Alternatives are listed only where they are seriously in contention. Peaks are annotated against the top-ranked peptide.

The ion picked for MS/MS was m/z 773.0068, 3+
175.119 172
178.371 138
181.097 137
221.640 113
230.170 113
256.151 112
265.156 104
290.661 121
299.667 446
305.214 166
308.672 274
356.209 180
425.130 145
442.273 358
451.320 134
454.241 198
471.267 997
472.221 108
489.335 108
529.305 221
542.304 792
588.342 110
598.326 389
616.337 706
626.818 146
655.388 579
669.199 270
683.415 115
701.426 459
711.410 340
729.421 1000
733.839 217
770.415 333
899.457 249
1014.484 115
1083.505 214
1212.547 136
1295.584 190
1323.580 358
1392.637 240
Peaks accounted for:
175.119: y1
471.267: y4
542.304: y5
655.388: y6
770.415: y7
899.457: y8
1014.484: y9
442.273: b1
221.640: b1++
529.305: b2
265.156: b2++
616.337: b3
308.672: b3++
729.421: b4
454.241: y4-NH3
1083.505: y10-H3PO4
1212.547: y11-H3PO4
256.151: b2-H2O++
598.326: b3-H2O
299.667: b3-H2O++
711.410: b4-H2O
356.209: b4-H2O++
588.342: a3
701.426: a4
305.214: cleaved tag
Sequences that fit: {"(tmtpro)-HSSLPT(ph)ES(ph)DEDIAPAQR": "90%", "(tmtpro)-HSS(ph)LPTES(ph)DEDIAPAQR": "5%"}
PTMs: a TMTpro tag on the N-terminus, phosphorylation on T6 and phosphorylation on S8; Calculated mass: 2315.9997 Da; Error: -0.5 ppm; Intensity explained: 78%; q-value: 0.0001; Species: Mus musculus

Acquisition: Organism of origin: Mus musculus. Conditions of this sample: material: pancreas tissue; extract: phosphopeptide enrichment (Fe-NTA). The protease used was trypsin. Acquisition details: instrument Orbitrap Fusion Lumos, fragmentation HCD.